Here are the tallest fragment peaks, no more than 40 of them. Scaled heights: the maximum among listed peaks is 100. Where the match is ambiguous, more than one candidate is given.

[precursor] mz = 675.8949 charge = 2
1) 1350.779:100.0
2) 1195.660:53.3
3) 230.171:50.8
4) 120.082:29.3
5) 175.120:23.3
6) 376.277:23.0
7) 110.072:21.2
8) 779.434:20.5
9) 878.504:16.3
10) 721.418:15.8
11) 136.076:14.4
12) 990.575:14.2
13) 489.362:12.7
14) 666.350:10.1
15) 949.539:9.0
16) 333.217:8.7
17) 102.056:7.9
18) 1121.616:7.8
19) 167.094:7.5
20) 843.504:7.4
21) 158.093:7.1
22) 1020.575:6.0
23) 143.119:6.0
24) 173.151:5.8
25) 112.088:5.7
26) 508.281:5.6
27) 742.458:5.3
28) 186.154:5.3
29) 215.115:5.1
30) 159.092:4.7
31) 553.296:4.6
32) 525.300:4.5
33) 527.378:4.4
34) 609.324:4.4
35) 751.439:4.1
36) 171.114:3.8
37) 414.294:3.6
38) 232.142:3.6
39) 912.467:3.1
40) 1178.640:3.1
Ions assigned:
parent 1350.779
intact tag 230.171
immonium F 120.082
y1 175.120
b5 779.434
b6 878.504
y10 990.575
b4 666.350
b7 949.539
a1 333.217
y9 843.504
y1-17 158.093
b8 1020.575
immonium R-17 112.088
b2 508.281
y8 742.458
y2-17 215.115
b3 609.324
a5 751.439
y2 232.142
Proposed sequence: [TMT6plex]-MFTGIVAAVGR
Estimated confidence: 99%
Competing matches: none close
Precursor mass error: +4.4 ppm | Explained intensity: 61% | Bonds covered: 10 of 10 | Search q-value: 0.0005 | From protein: Riboflavin synthase (ribC, Q0K7U5) | Taxon: Cupriavidus necator | Neutral mass: 1349.775 Da

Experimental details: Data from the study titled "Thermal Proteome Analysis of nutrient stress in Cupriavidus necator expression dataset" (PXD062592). Sampled organism(s): Cupriavidus necator H16. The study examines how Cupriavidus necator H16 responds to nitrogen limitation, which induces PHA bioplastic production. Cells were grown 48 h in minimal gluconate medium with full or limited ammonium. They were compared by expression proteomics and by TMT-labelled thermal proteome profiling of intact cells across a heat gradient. The digestion used trypsin. Run on Q Exactive. Fragment peaks have been charge-reduced to 1+ wherever their charge could be determined.